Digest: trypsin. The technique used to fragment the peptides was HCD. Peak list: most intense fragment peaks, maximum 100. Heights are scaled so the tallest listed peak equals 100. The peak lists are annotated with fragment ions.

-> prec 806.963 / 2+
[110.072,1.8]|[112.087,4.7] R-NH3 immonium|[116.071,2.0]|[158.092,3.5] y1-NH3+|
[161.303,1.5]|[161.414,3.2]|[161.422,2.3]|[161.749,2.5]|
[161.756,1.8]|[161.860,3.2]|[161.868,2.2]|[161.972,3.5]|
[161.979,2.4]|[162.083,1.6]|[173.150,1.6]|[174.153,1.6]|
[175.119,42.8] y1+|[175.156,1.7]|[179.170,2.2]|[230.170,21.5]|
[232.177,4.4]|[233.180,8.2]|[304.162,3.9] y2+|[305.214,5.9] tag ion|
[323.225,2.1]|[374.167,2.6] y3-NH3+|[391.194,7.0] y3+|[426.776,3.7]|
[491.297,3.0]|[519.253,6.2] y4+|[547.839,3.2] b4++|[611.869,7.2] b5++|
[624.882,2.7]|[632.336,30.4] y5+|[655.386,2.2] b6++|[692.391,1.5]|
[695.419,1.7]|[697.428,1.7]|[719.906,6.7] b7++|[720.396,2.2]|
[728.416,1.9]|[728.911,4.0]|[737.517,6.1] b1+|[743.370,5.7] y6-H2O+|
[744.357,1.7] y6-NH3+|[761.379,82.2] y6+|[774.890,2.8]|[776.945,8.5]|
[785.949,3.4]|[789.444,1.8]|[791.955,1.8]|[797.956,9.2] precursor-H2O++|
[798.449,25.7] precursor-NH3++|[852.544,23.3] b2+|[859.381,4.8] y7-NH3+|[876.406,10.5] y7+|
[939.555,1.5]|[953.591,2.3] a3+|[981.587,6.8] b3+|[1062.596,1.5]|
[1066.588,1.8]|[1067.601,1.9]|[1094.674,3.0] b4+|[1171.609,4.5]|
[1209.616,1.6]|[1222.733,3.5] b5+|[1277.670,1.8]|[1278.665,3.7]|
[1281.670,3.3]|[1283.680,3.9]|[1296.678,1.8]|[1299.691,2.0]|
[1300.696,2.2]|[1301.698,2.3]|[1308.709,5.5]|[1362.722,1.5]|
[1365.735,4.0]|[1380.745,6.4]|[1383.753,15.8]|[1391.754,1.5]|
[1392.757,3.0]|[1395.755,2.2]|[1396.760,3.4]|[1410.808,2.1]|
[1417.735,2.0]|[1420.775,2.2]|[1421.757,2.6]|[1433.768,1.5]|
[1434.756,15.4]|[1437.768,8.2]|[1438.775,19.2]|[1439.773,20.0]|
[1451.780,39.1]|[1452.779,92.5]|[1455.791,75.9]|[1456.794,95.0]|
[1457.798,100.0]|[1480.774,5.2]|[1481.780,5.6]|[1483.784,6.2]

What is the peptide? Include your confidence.
(tmtpro)-K(tmtpro)DELQSER (0.99)

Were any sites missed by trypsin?
1; cleavage was missed after K1.

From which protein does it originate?
Structural maintenance of chromosomes protein 3 (SMC3, Q9UQE7, Homo sapiens), residues 462 to 469.

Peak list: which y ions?
y1, y2, y3, y4, y5, y6 and y7.